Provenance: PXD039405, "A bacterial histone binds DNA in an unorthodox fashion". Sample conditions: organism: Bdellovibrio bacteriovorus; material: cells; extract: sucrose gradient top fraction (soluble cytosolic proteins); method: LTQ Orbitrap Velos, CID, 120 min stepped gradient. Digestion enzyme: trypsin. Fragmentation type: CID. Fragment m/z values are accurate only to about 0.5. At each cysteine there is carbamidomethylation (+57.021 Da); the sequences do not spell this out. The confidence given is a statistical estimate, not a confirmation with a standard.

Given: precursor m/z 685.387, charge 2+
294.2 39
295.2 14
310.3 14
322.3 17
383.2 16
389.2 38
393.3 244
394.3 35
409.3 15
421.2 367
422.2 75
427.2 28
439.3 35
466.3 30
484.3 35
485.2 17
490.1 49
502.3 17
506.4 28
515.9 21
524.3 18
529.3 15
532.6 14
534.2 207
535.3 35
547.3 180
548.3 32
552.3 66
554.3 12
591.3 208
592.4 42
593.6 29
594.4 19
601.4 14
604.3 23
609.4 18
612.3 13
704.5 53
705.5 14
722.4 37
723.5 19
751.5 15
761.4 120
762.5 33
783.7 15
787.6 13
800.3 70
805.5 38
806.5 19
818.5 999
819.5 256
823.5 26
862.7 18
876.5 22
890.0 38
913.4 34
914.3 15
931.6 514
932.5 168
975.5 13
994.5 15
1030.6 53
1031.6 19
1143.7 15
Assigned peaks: [(389.2, "y5"), (490.1, "y6"), (547.3, "y7"), (761.4, "y9"), (818.5, "y10"), (931.6, "y11"), (466.3, "y11^2+"), (1030.6, "y12"), (515.9, "y12^2+"), (439.3, "b4"), (552.3, "b5"), (722.4, "b7"), (823.5, "b8"), (421.2, "b4-H2O"), (534.2, "b5-H2O"), (591.3, "b6-H2O"), (704.5, "b7-H2O"), (805.5, "b8-H2O"), (422.2, "b4-H2O isotope"), (535.3, "b5-H2O isotope"), (548.3, "y7 isotope"), (705.5, "b7-H2O isotope"), (723.5, "b7 isotope"), (762.5, "y9 isotope"), (806.5, "b8-H2O isotope"), (819.5, "y10 isotope"), (932.5, "y11 isotope"), (1031.6, "y12 isotope")]
Best match: EPLVLGITGTGGAGK, very high, 99%
Modifications: none | Chemical formula: C60H104N16O20 | Calculated mass: 1368.7613 Da | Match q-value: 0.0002 | From protein: Fused isobutyryl-CoA mutase (icmF, A0A162G9V9) | Protein positions: 197-211 | Order not fixed by the main ion series: E1-L3, G11-K15